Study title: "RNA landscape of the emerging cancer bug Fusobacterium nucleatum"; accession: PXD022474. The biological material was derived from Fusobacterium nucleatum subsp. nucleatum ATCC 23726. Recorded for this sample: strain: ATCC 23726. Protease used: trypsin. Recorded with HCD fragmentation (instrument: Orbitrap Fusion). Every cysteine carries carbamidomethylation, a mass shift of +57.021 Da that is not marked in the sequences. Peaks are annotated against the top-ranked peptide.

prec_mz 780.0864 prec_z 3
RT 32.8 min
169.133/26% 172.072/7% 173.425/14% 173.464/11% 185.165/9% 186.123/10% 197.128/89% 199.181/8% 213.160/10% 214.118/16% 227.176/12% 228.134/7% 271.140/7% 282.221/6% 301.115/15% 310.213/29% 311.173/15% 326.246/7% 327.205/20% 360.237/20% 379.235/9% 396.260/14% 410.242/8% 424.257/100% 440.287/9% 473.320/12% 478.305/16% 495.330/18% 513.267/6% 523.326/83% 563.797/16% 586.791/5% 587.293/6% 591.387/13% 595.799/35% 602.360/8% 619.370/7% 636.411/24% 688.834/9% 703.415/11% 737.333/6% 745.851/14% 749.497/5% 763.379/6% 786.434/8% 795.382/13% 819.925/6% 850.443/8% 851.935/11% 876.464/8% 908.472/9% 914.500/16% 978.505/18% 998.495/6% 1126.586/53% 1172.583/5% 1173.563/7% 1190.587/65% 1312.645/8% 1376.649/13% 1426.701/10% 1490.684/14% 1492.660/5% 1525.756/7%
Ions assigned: b4+ (424.257), b2+ (197.128), b5+ (523.326), y10+ (1190.587), y10-CH4SO+ (1126.586), y10++ (595.799), b3+ (310.213), a2+ (169.133), b6+ (636.411), y3+ (360.237), int LNV (327.205), a5+ (495.330), y8+ (978.505), int NV (214.118), y10-CH4SO++ (563.797), int NGE (301.115), y13+ (1490.684), y13++ (745.851), a4+ (396.260), y12+ (1376.649), y14++ (795.382), int LL (227.176), y4+ (473.320), y6+ (703.415), y15++ (851.935), y13-CH4SO+ (1426.701), int NV-CO (186.123), int VL (213.160), y16++ (908.472), int LNVL (440.287), int VL-CO (185.165), y12++ (688.834), y12-CH4SO+ (1312.645), y7+ (850.443), y5+ (602.360), int LL-CO (199.181), int NG (172.072), y10-NH3+ (1173.563), y14-CH4SO+ (1525.756), int VNG (271.140), int VLL (326.246), int LN (228.134), y13-NH3++ (737.333), a3+ (282.221), y15-CH4SO++ (819.925), y10-NH3++ (587.293), y10-H2O+ (1172.583), y10-H2O++ (586.791), b7+ (749.497)
Likeliest peptide: [Delta:H(2)C(2)]-LGLNVLLVNGEPDQM[Oxidation]TEIGRK
Certainty: highly likely
PTMs: an acetaldehyde adduct on the N-terminus and oxidation on M15 | Calculated mass: 2337.2362 Da | Precursor mass error: +0.5 ppm | Matched intensity: 86% | Residues the ladder does not order: L1-G2, G10-E11, P12-D13, G19-K21